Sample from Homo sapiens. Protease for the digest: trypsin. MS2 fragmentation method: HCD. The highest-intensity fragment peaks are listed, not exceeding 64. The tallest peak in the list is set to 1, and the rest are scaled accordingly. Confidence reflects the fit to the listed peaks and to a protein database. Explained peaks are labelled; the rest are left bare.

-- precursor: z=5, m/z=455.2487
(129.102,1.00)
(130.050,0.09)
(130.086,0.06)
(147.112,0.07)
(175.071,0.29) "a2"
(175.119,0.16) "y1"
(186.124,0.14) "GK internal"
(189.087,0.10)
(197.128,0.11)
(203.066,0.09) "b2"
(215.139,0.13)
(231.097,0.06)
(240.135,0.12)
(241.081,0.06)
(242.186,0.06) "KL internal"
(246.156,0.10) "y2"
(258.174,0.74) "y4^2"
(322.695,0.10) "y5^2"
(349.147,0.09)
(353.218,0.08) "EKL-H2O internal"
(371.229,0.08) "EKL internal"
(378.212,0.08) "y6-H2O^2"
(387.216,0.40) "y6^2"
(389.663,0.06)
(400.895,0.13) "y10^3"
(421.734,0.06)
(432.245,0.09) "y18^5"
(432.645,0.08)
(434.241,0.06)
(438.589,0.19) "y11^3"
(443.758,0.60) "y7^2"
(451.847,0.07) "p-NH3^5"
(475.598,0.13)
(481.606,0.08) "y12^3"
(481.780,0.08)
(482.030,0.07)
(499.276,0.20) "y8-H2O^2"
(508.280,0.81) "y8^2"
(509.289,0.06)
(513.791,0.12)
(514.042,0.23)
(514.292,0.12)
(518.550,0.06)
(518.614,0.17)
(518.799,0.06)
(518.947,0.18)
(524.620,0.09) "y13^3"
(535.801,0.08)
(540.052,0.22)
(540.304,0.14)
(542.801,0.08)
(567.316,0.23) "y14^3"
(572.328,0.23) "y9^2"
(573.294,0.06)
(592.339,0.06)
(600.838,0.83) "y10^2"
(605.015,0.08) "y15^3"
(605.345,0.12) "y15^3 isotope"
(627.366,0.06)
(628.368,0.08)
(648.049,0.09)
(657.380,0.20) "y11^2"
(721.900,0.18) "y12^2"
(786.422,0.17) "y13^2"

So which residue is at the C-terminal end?
Arginine (R)

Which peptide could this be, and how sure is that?
DSEKLKEEIGKELEELRAR
Estimated confidence: 99%
Also possible: -